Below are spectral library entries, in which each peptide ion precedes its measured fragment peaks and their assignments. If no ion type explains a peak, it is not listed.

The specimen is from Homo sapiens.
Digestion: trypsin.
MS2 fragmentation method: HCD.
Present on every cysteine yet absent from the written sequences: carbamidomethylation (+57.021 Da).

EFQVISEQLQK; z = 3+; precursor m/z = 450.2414
<pre>
    120.08   54 "immonium F"
    129.10   13 "y1-H2O+"
    130.09   11 "y1-NH3+"
    147.11   24 "y1+"
    217.08   14 "int. SE"
    242.15   10 "int. QL"
    257.16   13 "y2-H2O+"
    258.14   20 "y2-NH3+"
    259.11   29 "b2-H2O+"
    275.17   18 "y2+"
    276.13   15 "int. FQ"
    277.12   13 "b2+"
    345.14   24 "int. SEQ"
    387.17   100 "b3-H2O+"
    388.25   19 "y3+"
    405.18   63 "b3+"
    486.23   18 "b4-H2O+"
    499.29   20 "y4-NH3+"
    504.24   28 "b4+"
    516.31   22 "y4+"
    645.36   20 "y5+"
    715.36   18 "y6-NH3+"
    732.39   99 "y6+"
</pre>
How sure: 0.99

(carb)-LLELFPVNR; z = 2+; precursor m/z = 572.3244
<pre>
    215.14   9 "int. LE-CO"
    243.13   32 "int. LE"
    270.18   55 "b2+"
    356.22   22 "int. LEL"
    399.22   58 "b3+"
    468.25   8 "y4-NH3+"
    485.28   87 "y4+"
    632.35   100 "y5+"
    745.43   71 "y6+"
    856.46   9 "y7-H2O+"
    874.48   63 "y7+"
    987.56   23 "y8+"
</pre>
How sure: 0.90

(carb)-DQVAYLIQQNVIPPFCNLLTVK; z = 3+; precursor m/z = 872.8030
<pre>
    101.07   11 "immonium Q"
    120.08   6 "immonium F"
    129.10   5 "y1-H2O+"
    130.09   4 "y1-NH3+"
    136.08   4 "immonium Y"
    147.11   10 "y1+"
    159.04   6 "b1+"
    243.11   4 "int. QN"
    257.12   4 "int. QQ"
    287.10   55 "b2+"
    342.18   7 "int. QNV"
    347.23   4 "y3+"
    358.17   8 "a3+"
    386.17   52 "b3+"
    457.20   55 "b4+"
    470.23   7 "int. QQNV"
    546.30   6 "y9++"
    594.82   95 "y10++"
    620.27   32 "b5+"
    729.34   4 "int. PPFCNL"
    733.35   22 "b6+"
    846.43   10 "b7+"
    1091.59   9 "y9+"
    1188.64   100 "y10+"
    1216.59   4 "b10+"
    1301.73   9 "y11+"
    1315.66   10 "b11+"
</pre>
How sure: 0.99

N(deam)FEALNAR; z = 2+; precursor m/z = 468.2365
<pre>
    120.08   30 "immonium F"
    175.12   9 "y1+"
    228.14   2 "int. LN"
    235.11   100 "a2+"
    245.09   2 "b2-H2O+"
    246.16   5 "y2+"
    263.10   18 "b2+"
    299.17   2 "int. ALN"
    343.18   6 "y3-NH3+"
    360.20   11 "y3+"
    392.15   6 "b3+"
    456.26   2 "y4-NH3+"
    473.29   24 "y4+"
    544.32   62 "y5+"
    655.35   12 "y6-H2O+"
    673.37   92 "y6+"
</pre>
How sure: 0.99